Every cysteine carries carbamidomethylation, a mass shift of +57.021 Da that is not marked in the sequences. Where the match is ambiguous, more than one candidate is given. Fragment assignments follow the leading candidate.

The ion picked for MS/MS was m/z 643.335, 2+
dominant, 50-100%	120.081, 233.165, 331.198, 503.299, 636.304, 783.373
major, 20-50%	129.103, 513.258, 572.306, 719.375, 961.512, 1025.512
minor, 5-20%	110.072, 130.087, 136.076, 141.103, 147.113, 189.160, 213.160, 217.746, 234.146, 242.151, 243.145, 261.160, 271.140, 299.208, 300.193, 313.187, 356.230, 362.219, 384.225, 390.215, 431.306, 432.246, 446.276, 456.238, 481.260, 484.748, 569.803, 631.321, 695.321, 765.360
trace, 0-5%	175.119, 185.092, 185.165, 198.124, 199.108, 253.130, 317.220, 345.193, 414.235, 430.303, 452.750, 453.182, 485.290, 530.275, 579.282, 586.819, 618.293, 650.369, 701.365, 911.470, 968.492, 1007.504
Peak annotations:
ion	m/z
a2	233.17
imm(F)	120.08
y7	783.37
y3	331.20
b3	503.30
y6	636.30
y7-CH4SO	719.38
y8++	513.26
y1-H2O	129.10
y8	1025.51
y8-CH4SO	961.51
y6-CH4SO	572.31
y1	147.11
y4	432.25
b2	261.16
int. K(gg)F	390.22
y2	234.15
y1-NH3	130.09
y8-CH4SO++	481.26
y9++	569.80
y3-H2O	313.19
int. K(gg)F-CO	362.22
y7-H2O	765.36
int. LK(gg)	356.23
int. PS	185.09
y5	579.28
y4-H2O	414.24
b3-H2O	485.29
y6-H2O	618.29
b5-H2O++	345.19
b4	650.37
y8-H2O	1007.50
int. TP	199.11
int. FGM(ox)T	453.18
Proposed sequence: FLK(gg)FGM(ox)TPSK
Probability: 99%
Competing matches: -
PTMs: a diglycine remnant of ubiquitin on K3 and oxidation on M6
Chemical formula: C59H92N14O16S
Bond coverage: 9 of 9
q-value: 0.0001
Protein: Transitional endoplasmic reticulum ATPase (VCP, P55072)
Species: Homo sapiens
Neutral mass: 1284.655 Da

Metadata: Origin (species): Homo sapiens. Recorded for this sample: strain: U2OS; material: cells; treatment: MG132 (proteasome inhibitor); dose: 10 µM; time: 4 h; medium: DMEM with 10% fetal bovine serum; extract: diGly (K-ε-GG) antibody enrichment; fraction: pool P1. Proteolysis: trypsin. Instrument used: Q Exactive. Fragmentation used: HCD.